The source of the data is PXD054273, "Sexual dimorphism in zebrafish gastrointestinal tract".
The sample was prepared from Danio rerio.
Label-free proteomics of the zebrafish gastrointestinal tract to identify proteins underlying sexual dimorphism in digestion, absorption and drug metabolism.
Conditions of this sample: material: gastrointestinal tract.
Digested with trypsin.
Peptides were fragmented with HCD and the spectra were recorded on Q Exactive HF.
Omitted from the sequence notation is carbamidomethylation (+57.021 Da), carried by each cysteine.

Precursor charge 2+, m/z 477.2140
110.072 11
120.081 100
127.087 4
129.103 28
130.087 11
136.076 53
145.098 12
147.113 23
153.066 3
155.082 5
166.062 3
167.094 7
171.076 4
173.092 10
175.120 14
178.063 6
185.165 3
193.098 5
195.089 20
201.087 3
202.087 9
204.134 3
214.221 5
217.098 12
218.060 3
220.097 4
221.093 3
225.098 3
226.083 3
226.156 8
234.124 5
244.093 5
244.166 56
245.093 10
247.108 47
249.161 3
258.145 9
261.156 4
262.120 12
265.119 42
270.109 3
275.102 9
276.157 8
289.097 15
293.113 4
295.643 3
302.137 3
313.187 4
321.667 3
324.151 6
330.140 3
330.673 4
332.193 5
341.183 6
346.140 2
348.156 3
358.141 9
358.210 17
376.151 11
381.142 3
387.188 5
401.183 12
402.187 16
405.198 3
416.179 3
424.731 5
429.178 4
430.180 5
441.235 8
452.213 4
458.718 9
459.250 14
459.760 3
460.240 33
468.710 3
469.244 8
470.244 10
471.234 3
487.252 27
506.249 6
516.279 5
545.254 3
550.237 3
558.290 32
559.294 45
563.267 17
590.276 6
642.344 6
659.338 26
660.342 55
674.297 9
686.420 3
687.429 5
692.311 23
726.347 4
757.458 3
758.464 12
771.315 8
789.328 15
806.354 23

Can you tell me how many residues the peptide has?
Number of residues: 8.

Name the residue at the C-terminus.
The residue is lysine (K).

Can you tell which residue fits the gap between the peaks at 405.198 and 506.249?
The spacing of 101.051 matches threonine (T), whose residue mass is 101.048.

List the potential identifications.
FNEGTEEK, 0.99

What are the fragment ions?
mz,ion
147.113,y(1)
276.157,y(2)
405.198,y(3)
506.249,y(4)
563.267,y(5)
692.311,y(6)
806.354,y(7)
262.120,b(2)
129.103,y(1)-H2O
130.087,y(1)-NH3
258.145,y(2)-H2O
387.188,y(3)-H2O
545.254,y(5)-H2O
674.297,y(6)-H2O
789.328,y(7)-NH3
245.093,b(2)-NH3
234.124,a(2)
120.081,immonium F

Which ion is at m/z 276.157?
What appears at m/z 276.157 is y(2), namely the last 2 residues (EK), charge 1+.

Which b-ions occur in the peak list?
b2.

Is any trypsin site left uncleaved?
The peptide contains none.

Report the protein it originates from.
ATP synthase subunit alpha (atp5fa1, Q08BA1), residues 231 to 238.